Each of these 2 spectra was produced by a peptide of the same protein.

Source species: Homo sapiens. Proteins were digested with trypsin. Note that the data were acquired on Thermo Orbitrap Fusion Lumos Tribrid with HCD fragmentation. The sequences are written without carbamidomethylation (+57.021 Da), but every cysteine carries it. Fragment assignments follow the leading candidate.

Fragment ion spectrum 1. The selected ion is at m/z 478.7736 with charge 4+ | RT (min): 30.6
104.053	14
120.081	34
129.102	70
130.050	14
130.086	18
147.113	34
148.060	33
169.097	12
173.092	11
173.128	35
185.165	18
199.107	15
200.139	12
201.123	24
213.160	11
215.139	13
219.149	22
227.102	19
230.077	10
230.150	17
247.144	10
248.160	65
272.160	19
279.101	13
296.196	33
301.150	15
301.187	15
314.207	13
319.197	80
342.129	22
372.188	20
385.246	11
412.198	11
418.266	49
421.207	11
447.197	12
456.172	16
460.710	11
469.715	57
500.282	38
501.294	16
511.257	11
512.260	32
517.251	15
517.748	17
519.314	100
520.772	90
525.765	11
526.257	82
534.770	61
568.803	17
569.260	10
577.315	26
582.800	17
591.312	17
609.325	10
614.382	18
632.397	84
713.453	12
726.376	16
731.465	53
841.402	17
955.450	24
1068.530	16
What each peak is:
129.102  y1-H2O
130.086  y1-NH3
147.113  y1
169.097  b2-NH3
173.092  int AT
185.165  int LV-CO
199.107  int PE-CO
200.139  int AK
201.123  y4-NH3++
213.160  int LV
215.139  int LT
227.102  int PE
230.077  int DN
230.150  y2-H2O
248.160  y2
272.160  int TVA
296.196  int VLT-H2O
301.150  b3
301.187  y3-H2O
314.207  int VLT
319.197  y3
342.129  int PED
372.188  b4
385.246  int LTVA
412.198  b8-H2O++
418.266  y4
421.207  b8++
456.172  int PEDN
469.715  b9-NH3++
500.282  b5
519.314  y5
525.765  b10-H2O++
526.257  b10-NH3++
534.770  b10++
569.260  int PEDNL
582.800  b11-NH3++
591.312  b11++
614.382  y6-H2O
632.397  y6
713.453  y7-H2O
726.376  b7
731.465  y7
841.402  b8
955.450  b9
1068.530  b10
Ranking: {"KGDAKPEDNLLVLTVATK": "very strong"}

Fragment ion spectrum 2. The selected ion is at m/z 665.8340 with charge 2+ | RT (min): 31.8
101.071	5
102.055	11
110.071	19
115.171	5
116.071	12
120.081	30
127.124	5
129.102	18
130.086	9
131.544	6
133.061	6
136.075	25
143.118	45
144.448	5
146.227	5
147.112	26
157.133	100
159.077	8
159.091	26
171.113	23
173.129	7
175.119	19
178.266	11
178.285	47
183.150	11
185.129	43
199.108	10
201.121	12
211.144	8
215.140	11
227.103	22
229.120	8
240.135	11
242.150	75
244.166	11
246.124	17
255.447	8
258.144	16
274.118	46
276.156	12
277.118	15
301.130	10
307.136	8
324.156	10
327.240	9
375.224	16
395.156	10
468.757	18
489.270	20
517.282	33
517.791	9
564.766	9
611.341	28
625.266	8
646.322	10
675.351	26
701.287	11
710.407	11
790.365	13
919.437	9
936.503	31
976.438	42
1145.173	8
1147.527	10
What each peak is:
102.055  imm E
129.102  y1-H2O
130.086  y1-NH3
147.112  y1
157.133  a2
159.091  imm W
185.129  b2
242.150  b3
258.144  y2-H2O
276.156  y2
375.224  y3
489.270  y4
564.766  y10-H2O++
675.351  y5
976.438  y8
Ranking: {"ALGLGEDWNVEK": "very strong"}

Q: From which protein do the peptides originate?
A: Procollagen-lysine,2-oxoglutarate 5-dioxygenase 1 (PLOD1, Q02809).

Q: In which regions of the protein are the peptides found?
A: KGDAKPEDNLLVLTVATK (19-36), ALGLGEDWNVEK (57-68).

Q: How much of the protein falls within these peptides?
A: Residues covered: 30; residues in the protein: 727; coverage: 4%.